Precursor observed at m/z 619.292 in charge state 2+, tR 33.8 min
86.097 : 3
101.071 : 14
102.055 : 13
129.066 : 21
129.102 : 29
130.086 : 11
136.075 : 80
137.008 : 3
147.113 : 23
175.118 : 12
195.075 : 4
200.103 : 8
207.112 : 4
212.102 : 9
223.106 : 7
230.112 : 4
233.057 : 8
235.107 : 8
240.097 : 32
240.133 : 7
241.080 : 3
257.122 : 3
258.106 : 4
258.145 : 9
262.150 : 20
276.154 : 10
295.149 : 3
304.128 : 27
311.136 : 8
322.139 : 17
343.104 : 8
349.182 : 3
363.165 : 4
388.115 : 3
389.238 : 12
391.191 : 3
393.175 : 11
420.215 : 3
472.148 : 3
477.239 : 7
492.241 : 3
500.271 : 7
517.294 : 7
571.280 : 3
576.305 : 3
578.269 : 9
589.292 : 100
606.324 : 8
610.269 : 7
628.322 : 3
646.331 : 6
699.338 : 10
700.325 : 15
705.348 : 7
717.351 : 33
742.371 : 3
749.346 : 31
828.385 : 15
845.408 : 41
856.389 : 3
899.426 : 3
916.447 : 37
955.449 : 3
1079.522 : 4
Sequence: ASYAQQPTESR [0.99]
Mods: none | Chemical formula: C51H80N16O20 | Calculated monoisotopic mass: 1236.5735 Da | Cleavages seen: 8 of 10 | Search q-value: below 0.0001 | Observed mass: 1236.569 Da | Order taken from the database: A1-Y3
Identified fragments:
175.118 → y1
262.150 → y2
391.191 → y3
492.241 → y4
589.292 → y5
295.149 → y5++
717.351 → y6
845.408 → y7
916.447 → y8
322.139 → b3
393.175 → b4
571.280 → y5-H2O
699.338 → y6-H2O
700.325 → y6-NH3
828.385 → y7-NH3
899.426 → y8-NH3
304.128 → b3-H2O
200.103 → internal-AQ
207.112 → internal-YA-CO
235.107 → internal-YA
257.122 → internal-QQ
363.165 → internal-YAQ
101.071 → Q immonium
102.055 → E immonium
136.075 → Y immonium

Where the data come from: The study's record names Macaca mulatta and Rattus norvegicus. Sample conditions: material: dorsolateral prefrontal cortex; time: 25.3 years of age; age group: aged; extract: heat-stable fraction, total lysate (unenriched). For digestion, trypsin was used. Note that the instrument was Q Exactive.